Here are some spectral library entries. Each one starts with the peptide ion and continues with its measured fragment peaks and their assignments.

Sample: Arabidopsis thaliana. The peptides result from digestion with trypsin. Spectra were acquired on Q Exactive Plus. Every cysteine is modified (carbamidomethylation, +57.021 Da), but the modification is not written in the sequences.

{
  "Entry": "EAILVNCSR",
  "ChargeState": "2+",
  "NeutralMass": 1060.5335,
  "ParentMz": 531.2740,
  "peak_mz": [74.061, 84.045, 84.081, 85.011, 86.097, 87.056, 88.040, 92.017, 97.524, 101.071, 102.055, 110.071, 115.022, 120.081, 123.989, 129.102, 130.086, 136.076, 141.066, 143.118, 145.061, 147.113, 155.081, 157.133, 159.076, 160.043, 171.112, 173.092, 173.128, 175.119, 178.053, 185.165, 187.071, 192.999, 199.180, 201.087, 201.123, 207.112, 210.025, 229.118, 240.134, 244.092, 244.165, 260.124, 276.165, 313.114, 314.172, 331.124, 446.220, 495.767, 536.222, 560.316, 608.316, 617.336, 635.292, 730.422, 748.376, 794.375, 817.443, 827.244, 861.458, 874.472, 891.434, 990.519],
  "intensity": [53, 84, 125, 71, 999, 47, 55, 70, 49, 84, 69, 54, 46, 55, 44, 337, 48, 73, 46, 96, 43, 67, 102, 100, 299, 53, 56, 295, 299, 124, 122, 60, 346, 45, 60, 172, 231, 116, 392, 49, 54, 172, 146, 67, 43, 237, 43, 119, 277, 56, 200, 79, 50, 787, 276, 224, 240, 149, 68, 54, 54, 157, 110, 66],
  "assignment": ["", "E-H2O immonium", "", "", "L/I immonium", "N immonium", "", "", "", "", "a1", "", "", "", "", "", "", "", "", "", "", "", "", "", "", "", "", "a2", "", "y1", "", "", "", "", "", "b2", "", "", "", "", "", "", "", "", "", "", "b3", "", "", "", "y4", "", "", "", "y5", "", "y6", "", "", "", "y7", "", "", ""]
}
How sure: almost certain

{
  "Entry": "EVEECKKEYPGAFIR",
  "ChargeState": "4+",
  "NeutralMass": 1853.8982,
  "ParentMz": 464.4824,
  "peak_mz": [129.103, 133.043, 136.076, 143.118, 147.113, 155.082, 156.114, 158.092, 175.119, 176.020, 178.053, 183.113, 191.118, 199.181, 201.124, 210.025, 211.108, 212.021, 218.140, 219.113, 226.119, 229.119, 233.165, 235.108, 241.082, 259.093, 261.160, 271.176, 288.203, 330.695, 340.152, 360.030, 361.027, 418.247, 431.088, 435.272, 438.271, 461.211, 469.193, 470.215, 475.209, 498.728, 506.310, 507.733, 563.332, 575.265, 580.264, 580.764, 584.770, 589.265, 652.306, 660.384, 665.371, 666.295, 687.822, 701.380, 702.382, 709.337, 780.397, 838.378, 863.412, 934.446, 949.413, 992.447],
  "intensity": [240, 44, 311, 59, 42, 47, 40, 44, 474, 41, 75, 564, 62, 46, 293, 250, 176, 58, 182, 42, 40, 64, 103, 44, 106, 88, 41, 101, 713, 142, 136, 46, 164, 40, 123, 999, 51, 55, 62, 53, 49, 41, 414, 45, 481, 142, 44, 53, 56, 283, 151, 154, 45, 72, 73, 45, 65, 70, 51, 64, 71, 38, 37, 38],
  "assignment": ["", "C(cam) immonium", "Y immonium", "", "", "int PG", "", "y1-NH3", "y1", "", "", "", "int AF-CO", "", "a2", "", "b2-H2O", "", "y3++", "int AF", "int PGA", "b2", "int FI-CO", "", "int EE-H2O", "int EE", "int FI", "y2-NH3", "y2", "y6++", "b3-H2O", "", "", "y3-NH3", "", "y3", "", "", "b4-H2O", "", "", "", "y4", "b8-H2O++", "y5", "", "", "", "", "b9-H2O++", "", "y6", "", "b11-H2O++", "", "", "", "", "", "", "", "", "", ""]
}
How sure: almost certain

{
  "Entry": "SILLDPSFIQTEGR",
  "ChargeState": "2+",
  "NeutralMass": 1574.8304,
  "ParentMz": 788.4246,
  "peak_mz": [110.071, 120.081, 129.066, 129.102, 130.066, 130.086, 134.994, 136.076, 147.113, 157.097, 159.092, 159.113, 173.093, 173.128, 175.119, 178.054, 183.149, 185.093, 187.108, 199.181, 201.123, 202.082, 204.135, 207.113, 210.025, 211.010, 212.022, 212.041, 217.083, 227.175, 229.119, 232.141, 258.145, 269.185, 296.195, 298.142, 314.207, 332.161, 342.203, 361.185, 452.260, 462.228, 517.769, 518.267, 573.298, 590.288, 602.797, 631.325, 703.368, 704.385, 716.824, 723.361, 850.445, 902.445, 918.432, 937.473, 1017.510, 1034.526, 1079.573, 1149.554, 1262.646, 1375.721, 1435.736, 1463.720],
  "intensity": [72, 159, 36, 233, 54, 36, 44, 102, 67, 31, 115, 257, 33, 436, 67, 92, 79, 46, 103, 119, 656, 30, 33, 63, 346, 31, 46, 29, 105, 101, 34, 53, 30, 47, 29, 31, 405, 34, 243, 31, 31, 42, 72, 75, 33, 62, 29, 31, 62, 40, 30, 43, 60, 46, 43, 86, 37, 999, 30, 306, 119, 83, 36, 32],
  "assignment": ["", "F immonium", "", "", "", "", "", "", "", "int PS-CO", "", "", "", "a2", "y1", "", "", "int PS", "", "int IL-CO", "b2", "", "", "", "", "", "", "", "", "int IL", "int LD", "y2", "", "", "b3-H2O", "", "b3", "int PSF", "int LLD", "y3", "", "y4", "y9++", "y9++ M+1", "", "y5", "", "", "y6", "", "", "", "y7", "", "", "y8", "y9-NH3", "y9", "", "y10", "y11", "y12", "", ""]
}
How sure: almost certain

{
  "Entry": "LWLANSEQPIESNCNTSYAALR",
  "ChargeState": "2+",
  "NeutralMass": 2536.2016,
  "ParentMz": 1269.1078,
  "peak_mz": [175.119, 178.053, 195.247, 202.081, 210.025, 272.175, 283.104, 288.205, 299.171, 300.170, 307.471, 325.113, 326.703, 354.176, 359.240, 382.171, 413.253, 430.275, 459.179, 484.290, 512.208, 581.308, 680.377, 712.279, 798.382, 814.403, 895.450, 940.430, 942.465, 1040.521, 1055.489, 1169.539, 1256.569, 1385.605, 1577.725, 1595.747, 1706.764, 1723.791, 1724.818, 1835.811, 1852.823, 1853.860, 1939.919, 1940.875, 2053.943, 2054.894, 2124.985, 2125.958, 2585.201],
  "intensity": [88, 56, 32, 46, 151, 81, 56, 52, 46, 301, 34, 85, 33, 65, 97, 108, 136, 110, 34, 42, 35, 40, 72, 40, 51, 66, 50, 66, 65, 42, 106, 62, 261, 215, 79, 999, 57, 188, 130, 48, 57, 102, 90, 96, 76, 92, 71, 59, 48],
  "assignment": ["y1", "", "", "int NS", "", "a2", "", "y2", "int LAN", "b2", "", "", "", "", "y3", "", "b3", "y4", "int NSEQ", "b4", "", "b5-NH3", "y6", "", "y14++", "b7", "y8", "", "b8", "", "y9", "y10", "y11", "y12", "y14-H2O", "y14", "y15-NH3", "y15", "", "y16-NH3", "y16", "", "y17", "", "y18", "", "y19", "", ""]
}
How sure: almost certain